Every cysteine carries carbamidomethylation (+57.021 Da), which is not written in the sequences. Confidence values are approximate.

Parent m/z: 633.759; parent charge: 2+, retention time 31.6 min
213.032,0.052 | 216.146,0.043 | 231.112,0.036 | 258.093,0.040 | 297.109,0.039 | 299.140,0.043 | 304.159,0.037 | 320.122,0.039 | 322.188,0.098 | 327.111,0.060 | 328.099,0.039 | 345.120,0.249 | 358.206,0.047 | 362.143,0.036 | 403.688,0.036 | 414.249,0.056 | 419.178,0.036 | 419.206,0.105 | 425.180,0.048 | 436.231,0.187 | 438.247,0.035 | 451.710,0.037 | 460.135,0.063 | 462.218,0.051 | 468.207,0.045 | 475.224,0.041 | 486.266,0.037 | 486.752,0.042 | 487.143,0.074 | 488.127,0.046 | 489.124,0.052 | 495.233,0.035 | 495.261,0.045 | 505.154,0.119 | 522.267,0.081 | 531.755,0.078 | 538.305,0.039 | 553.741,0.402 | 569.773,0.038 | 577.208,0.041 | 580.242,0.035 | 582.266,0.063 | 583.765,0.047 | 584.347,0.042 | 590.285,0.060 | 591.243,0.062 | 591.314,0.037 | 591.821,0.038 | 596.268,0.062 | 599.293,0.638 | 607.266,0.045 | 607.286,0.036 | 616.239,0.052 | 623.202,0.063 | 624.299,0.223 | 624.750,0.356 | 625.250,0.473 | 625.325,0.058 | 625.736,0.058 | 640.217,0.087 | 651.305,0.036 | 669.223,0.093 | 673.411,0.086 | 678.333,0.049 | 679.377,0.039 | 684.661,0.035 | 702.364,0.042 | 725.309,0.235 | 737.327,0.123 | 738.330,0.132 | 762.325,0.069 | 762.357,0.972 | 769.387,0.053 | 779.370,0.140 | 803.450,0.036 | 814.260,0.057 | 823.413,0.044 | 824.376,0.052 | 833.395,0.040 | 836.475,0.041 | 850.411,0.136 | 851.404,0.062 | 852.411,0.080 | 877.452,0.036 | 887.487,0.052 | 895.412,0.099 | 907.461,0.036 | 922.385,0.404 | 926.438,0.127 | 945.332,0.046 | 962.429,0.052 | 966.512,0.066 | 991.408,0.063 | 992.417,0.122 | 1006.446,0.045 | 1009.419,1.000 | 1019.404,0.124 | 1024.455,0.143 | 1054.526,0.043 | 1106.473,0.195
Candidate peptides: {"CPSCYYNFR": 0.99}
Modifications: only the fixed ones; Calculated monoisotopic mass: 1265.4958 Da; Intensity explained: 53%; Cleavages seen: 7 of 8; Residues the ladder does not order: F8-R9
Fragment matches: {"y7": 1009.419, "y5": 762.357, "y4": 599.293, "precursor-NH3++": 625.250, "y6": 922.385, "y8++": 553.741, "precursor-H2O++": 624.750, "b3": 345.120, "y8": 1106.473, "y3": 436.231, "b4": 505.154, "y3-NH3": 419.206, "y2": 322.188, "b4-H2O": 487.143, "y7-H2O": 991.408, "y4-NH3": 582.266, "b3-H2O": 327.111, "int. YNF": 425.180, "b7": 945.332, "b2": 258.093}

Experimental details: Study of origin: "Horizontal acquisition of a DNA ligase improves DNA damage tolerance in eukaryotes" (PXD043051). In terms of species, the sample is from Adineta vaga. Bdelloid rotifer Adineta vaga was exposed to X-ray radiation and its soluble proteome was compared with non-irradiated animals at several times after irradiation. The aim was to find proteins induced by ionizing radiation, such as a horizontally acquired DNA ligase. Sample details: material: whole animal soluble protein extract. Protein digestion was performed with trypsin. These spectra were measured on timsTOF Pro.